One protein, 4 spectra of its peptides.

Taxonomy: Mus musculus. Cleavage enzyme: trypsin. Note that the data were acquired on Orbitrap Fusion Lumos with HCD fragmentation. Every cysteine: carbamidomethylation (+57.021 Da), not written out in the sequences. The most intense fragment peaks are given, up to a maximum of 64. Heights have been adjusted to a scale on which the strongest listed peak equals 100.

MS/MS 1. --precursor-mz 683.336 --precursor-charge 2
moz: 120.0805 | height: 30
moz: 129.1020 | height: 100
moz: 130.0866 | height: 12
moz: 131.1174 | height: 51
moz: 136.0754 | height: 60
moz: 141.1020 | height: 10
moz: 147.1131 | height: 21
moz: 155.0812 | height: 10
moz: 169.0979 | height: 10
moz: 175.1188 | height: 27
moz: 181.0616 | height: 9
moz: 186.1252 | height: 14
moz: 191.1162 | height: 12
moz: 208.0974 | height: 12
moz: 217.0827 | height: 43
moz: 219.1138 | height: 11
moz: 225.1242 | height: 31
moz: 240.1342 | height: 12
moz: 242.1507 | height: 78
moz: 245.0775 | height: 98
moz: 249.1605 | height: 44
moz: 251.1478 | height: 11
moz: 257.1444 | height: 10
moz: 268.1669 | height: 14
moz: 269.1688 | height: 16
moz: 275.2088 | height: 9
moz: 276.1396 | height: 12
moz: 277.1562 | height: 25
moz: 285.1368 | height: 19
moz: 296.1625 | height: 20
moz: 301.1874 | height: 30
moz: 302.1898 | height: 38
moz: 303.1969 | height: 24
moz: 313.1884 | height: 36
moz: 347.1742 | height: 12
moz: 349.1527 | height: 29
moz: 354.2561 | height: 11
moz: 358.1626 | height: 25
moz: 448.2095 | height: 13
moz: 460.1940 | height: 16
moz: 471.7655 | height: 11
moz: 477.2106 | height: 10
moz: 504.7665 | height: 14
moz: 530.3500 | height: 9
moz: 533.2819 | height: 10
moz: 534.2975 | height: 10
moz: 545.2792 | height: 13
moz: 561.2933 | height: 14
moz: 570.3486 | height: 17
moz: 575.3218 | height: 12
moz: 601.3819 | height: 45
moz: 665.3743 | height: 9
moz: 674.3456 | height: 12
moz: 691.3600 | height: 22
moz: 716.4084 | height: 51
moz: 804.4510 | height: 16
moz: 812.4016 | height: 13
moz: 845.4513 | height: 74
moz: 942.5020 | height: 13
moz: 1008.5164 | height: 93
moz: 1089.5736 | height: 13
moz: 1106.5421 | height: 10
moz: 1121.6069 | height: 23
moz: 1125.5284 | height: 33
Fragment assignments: 175.1188 (y1), 530.3500 (y4), 601.3819 (y5), 301.1874 (y5^2), 716.4084 (y6), 845.4513 (y7), 1008.5164 (y8), 504.7665 (y8^2), 1121.6069 (y9), 561.2933 (y9^2), 245.0775 (b2), 358.1626 (b3), 217.0827 (a2), 136.0754 (imm Y)
Potential peptides:
1) DELYEDAVQKR: 0.99

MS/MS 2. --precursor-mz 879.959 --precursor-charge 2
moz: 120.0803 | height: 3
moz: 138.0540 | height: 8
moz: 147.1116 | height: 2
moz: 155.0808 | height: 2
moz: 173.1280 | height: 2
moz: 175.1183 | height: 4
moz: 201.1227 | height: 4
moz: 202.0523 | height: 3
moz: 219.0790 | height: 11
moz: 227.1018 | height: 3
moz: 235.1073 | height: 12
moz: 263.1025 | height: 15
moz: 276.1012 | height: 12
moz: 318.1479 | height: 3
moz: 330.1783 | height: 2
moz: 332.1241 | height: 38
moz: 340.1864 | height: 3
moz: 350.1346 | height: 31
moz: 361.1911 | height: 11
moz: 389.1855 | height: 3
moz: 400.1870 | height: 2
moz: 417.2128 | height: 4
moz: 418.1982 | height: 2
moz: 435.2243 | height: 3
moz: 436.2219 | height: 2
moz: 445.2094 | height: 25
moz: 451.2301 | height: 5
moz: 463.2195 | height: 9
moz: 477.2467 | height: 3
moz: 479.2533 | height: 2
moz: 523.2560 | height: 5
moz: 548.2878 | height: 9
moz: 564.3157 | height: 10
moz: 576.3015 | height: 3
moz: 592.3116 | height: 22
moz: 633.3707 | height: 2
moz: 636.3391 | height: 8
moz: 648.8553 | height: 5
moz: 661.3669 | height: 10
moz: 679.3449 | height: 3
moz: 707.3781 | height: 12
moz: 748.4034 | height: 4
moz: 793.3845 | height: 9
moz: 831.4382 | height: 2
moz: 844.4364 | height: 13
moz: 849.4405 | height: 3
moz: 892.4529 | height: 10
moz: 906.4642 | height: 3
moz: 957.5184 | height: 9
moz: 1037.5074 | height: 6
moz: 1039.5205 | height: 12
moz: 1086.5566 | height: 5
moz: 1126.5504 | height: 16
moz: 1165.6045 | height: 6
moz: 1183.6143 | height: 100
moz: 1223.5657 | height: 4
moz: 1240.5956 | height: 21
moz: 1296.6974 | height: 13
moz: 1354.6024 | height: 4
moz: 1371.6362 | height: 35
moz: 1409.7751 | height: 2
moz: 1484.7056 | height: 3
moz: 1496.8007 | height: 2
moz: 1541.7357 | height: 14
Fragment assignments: 147.1116 (y1), 436.2219 (y4), 523.2560 (y5), 636.3391 (y6), 707.3781 (y7), 844.4364 (y8), 957.5184 (y9), 1086.5566 (y10), 1183.6143 (y11), 592.3116 (y11^2), 1296.6974 (y12), 648.8553 (y12^2), 1409.7751 (y13), 1496.8007 (y14), 263.1025 (b2), 350.1346 (b3), 463.2195 (b4), 576.3015 (b5), 318.1479 (y3-NH3), 1165.6045 (y11-H2O), 332.1241 (b3-H2O), 445.2094 (b4-H2O), 235.1073 (a2), 435.2243 (a4), 173.1280 (int SL-CO), 201.1227 (int SL), 227.1018 (int PE), 340.1864 (int LPE), 451.2301 (int ELHA), 477.2467 (int PELH), 661.3669 (int PELHAL), 120.0803 (imm F)
Potential peptides:
1) DFSLLPELHALSTGMK: 0.99

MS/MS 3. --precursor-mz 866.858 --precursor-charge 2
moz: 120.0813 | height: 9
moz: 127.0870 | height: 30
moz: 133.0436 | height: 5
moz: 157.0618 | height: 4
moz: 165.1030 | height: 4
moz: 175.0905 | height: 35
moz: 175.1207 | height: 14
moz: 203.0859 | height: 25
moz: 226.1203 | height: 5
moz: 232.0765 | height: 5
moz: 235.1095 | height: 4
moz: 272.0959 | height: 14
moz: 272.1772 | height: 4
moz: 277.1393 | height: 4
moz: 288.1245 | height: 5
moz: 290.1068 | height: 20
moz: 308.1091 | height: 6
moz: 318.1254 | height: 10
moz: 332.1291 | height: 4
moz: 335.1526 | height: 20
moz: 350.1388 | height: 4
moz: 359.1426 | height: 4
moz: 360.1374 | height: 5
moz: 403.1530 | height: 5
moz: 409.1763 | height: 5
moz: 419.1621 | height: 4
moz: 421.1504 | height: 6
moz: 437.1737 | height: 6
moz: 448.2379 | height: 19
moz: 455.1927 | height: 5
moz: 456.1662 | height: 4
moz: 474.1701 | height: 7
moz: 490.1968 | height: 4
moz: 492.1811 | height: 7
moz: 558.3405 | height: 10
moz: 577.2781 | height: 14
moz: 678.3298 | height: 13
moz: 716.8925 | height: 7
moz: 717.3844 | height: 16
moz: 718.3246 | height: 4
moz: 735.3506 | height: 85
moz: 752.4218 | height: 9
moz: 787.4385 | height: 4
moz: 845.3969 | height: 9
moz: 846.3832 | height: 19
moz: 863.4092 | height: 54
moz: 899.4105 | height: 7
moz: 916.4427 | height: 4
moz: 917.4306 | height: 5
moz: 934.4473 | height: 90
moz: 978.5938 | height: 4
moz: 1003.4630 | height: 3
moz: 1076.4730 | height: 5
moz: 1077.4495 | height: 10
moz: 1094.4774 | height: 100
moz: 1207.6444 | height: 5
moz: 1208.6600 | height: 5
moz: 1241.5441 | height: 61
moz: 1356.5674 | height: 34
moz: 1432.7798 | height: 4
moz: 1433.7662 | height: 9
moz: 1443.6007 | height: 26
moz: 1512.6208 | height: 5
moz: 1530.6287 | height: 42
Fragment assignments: 175.1207 (y1), 335.1526 (y2), 448.2379 (y3), 577.2781 (y4), 678.3298 (y5), 735.3506 (y6), 863.4092 (y7), 934.4473 (y8), 1094.4774 (y9), 1241.5441 (y10), 1356.5674 (y11), 1443.6007 (y12), 1530.6287 (y13), 203.0859 (b2), 492.1811 (b5), 318.1254 (y2-NH3), 718.3246 (y6-NH3), 845.3969 (y7-H2O), 846.3832 (y7-NH3), 916.4427 (y8-H2O), 917.4306 (y8-NH3), 1076.4730 (y9-H2O), 1077.4495 (y9-NH3), 1512.6208 (y13-H2O), 359.1426 (b4-H2O), 474.1701 (b5-H2O), 175.0905 (a2), 232.0765 (int CA), 308.1091 (int FC), 332.1291 (int SDF-H2O), 350.1388 (int SDF), 360.1374 (int CAQ), 120.0813 (imm F), 133.0436 (imm C(cam))
Potential peptides:
1) AMSSDFCAQGTEICR: 0.99

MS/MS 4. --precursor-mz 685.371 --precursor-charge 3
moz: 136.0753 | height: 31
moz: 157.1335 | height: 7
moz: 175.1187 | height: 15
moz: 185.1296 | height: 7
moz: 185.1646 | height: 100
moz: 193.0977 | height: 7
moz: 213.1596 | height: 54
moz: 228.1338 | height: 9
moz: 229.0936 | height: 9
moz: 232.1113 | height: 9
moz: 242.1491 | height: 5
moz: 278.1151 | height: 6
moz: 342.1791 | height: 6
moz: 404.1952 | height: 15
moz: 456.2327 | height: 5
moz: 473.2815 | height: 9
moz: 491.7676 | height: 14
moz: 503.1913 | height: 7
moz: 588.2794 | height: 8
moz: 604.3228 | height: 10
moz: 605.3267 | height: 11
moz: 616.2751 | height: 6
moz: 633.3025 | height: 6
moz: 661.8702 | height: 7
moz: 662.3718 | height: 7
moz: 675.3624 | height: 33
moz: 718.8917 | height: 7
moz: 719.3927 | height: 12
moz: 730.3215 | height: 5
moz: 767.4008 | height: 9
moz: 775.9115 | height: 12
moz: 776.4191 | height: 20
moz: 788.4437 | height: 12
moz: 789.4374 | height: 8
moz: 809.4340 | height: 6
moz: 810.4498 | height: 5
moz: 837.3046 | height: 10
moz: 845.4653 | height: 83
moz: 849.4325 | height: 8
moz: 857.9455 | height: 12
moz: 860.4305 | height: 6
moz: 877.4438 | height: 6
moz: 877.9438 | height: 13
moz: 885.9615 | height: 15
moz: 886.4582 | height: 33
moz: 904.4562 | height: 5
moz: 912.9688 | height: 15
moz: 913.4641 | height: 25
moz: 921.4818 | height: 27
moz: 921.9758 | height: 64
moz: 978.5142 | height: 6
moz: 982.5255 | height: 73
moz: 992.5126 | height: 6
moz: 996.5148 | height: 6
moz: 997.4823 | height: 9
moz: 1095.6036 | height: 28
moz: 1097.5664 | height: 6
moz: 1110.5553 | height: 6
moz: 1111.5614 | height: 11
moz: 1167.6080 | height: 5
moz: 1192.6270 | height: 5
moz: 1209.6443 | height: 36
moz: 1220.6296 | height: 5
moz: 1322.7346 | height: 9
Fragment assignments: 175.1187 (y1), 473.2815 (y4), 604.3228 (y5), 675.3624 (y6), 788.4437 (y7), 982.5255 (y9), 491.7676 (y9^2), 1095.6036 (y10), 1322.7346 (y12), 661.8702 (y12^2), 718.8917 (y13^2), 775.9115 (y14^2), 885.9615 (y16^2), 921.4818 (y17^2), 213.1596 (b2), 845.4653 (b8), 1209.6443 (b11), 605.3267 (b11^2), 767.4008 (y14-NH3^2), 877.4438 (y16-NH3^2), 912.9688 (y17-NH3^2), 1192.6270 (b11-NH3), 185.1646 (a2), 157.1335 (int LA-CO), 185.1296 (int LA), 228.1338 (int NL), 229.0936 (int NN), 242.1491 (int LAG), 278.1151 (int YN), 342.1791 (int NNL), 136.0753 (imm Y), 662.3718 (y12^2 13C), 719.3927 (y13^2 13C), 776.4191 (y14^2 13C), 913.4641 (y17-NH3^2 13C)
Potential peptides:
1) VLAGYNNLNLHGIAMNAIR: 0.99

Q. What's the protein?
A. Peroxisomal acyl-coenzyme A oxidase 2 (Acox2, Q9QXD1).

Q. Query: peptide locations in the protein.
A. DELYEDAVQKR (74-84), VLAGYNNLNLHGIAMNAIR (109-127), DFSLLPELHALSTGMK (379-394), AMSSDFCAQGTEICR (395-409).

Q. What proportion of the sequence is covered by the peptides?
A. Residue count: 61 covered of 681 total (9%).